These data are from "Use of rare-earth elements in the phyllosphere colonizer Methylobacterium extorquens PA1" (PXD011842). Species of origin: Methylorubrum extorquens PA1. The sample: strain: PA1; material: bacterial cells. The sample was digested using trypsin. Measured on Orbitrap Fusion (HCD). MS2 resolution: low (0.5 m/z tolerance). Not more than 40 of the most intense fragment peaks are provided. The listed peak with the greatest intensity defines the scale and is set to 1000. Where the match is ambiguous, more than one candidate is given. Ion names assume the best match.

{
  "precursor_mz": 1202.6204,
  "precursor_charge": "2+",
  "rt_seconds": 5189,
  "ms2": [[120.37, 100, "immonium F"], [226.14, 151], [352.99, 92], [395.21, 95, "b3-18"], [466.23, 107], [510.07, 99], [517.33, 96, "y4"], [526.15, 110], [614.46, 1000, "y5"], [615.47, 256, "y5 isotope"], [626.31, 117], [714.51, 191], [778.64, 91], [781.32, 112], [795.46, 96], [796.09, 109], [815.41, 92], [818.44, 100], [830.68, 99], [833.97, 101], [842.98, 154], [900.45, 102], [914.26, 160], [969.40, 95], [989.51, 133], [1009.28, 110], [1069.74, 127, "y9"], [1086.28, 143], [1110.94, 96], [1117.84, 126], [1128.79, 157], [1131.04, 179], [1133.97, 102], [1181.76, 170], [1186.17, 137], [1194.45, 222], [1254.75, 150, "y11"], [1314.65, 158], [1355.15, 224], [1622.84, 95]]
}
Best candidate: [+43.0058]-QKLIEQFGYANPMQVPQIEK - 35%
Observed mass: 2403.226 Da